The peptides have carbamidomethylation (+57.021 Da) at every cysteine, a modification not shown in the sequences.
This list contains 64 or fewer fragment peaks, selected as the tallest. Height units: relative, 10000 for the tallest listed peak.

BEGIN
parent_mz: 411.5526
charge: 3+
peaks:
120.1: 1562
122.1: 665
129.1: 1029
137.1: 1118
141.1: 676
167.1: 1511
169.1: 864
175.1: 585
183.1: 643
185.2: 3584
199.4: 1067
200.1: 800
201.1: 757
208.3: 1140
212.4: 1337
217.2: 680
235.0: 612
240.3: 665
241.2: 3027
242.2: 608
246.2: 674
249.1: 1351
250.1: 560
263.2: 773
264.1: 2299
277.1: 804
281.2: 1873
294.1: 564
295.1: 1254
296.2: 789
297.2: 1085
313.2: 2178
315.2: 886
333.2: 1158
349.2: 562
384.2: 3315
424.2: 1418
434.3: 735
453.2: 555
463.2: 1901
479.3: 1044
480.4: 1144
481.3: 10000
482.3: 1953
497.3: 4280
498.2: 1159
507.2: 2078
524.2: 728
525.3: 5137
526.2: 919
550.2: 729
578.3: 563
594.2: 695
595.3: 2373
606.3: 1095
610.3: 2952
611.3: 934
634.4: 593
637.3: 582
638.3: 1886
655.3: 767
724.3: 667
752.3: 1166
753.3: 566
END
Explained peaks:
481.3,y4
525.3,b4
497.3,a4
185.2,y1
384.2,y3
241.2,y4²⁺
595.3,y5
264.1,b2
313.2,y2
507.2,b4-H2O
482.3,y4 M+1
463.2,y4-H2O
638.3,b5
167.1,y1-H2O
424.2,b3
752.3,b6
526.2,b4 M+1
263.2,b4²⁺
246.2,b2-H2O
753.3,b6 M+1
578.3,y5-NH3
Best hit: R(+10)PCTLNPAQR(+10) [high]
Calculated mass: 1231.6359 Da; Share of listed intensity explained: 56%; Bonds covered: 8 of 9; Protein: Protein CBFA2T3 (CBFA2T3, O75081); Measured neutral mass: 1231.636 Da

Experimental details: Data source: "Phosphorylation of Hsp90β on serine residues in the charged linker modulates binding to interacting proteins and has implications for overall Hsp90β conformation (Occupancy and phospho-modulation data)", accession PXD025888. Sample species: Homo sapiens. Note that the instrument was Orbitrap Fusion. Low-resolution MS/MS; allow 0.5 m/z on fragment masses.